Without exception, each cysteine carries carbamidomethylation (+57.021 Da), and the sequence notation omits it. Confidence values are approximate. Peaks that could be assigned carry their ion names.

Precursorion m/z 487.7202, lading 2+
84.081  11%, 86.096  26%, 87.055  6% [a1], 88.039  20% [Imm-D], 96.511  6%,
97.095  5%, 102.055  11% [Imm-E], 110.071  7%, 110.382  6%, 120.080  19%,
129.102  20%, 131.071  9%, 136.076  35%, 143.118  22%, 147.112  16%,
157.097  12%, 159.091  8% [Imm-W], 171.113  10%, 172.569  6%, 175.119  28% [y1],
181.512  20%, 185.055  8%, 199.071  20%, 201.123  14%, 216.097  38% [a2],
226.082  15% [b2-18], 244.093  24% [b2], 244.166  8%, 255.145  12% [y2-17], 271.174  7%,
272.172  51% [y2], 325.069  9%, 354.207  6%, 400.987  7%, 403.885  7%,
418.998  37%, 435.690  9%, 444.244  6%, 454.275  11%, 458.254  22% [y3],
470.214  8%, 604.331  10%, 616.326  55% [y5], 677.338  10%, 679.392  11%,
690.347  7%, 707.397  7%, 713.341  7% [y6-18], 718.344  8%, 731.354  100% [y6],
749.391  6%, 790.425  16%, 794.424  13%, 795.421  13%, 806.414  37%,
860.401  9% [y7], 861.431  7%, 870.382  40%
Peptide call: NEDGTWPR
Conf.: very high, 99%
Next best: n/a
Mods: none; Calculated mass: 973.4254 Da; Mass error: +0.5 ppm; Matched intensity: 41%; Cleavages seen: 6 of 7; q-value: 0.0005

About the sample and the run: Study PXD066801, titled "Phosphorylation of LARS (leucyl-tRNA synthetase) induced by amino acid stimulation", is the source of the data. Sample: Homo sapiens. Conditions of this sample: strain: HEK293T; material: cells; genotype: overexpression of FLAG-tagged LARS; extract: anti-FLAG affinity purification, in-gel digest of LARS band. The protein sample was treated with trypsin for digestion. Which instrument? Orbitrap Eclipse.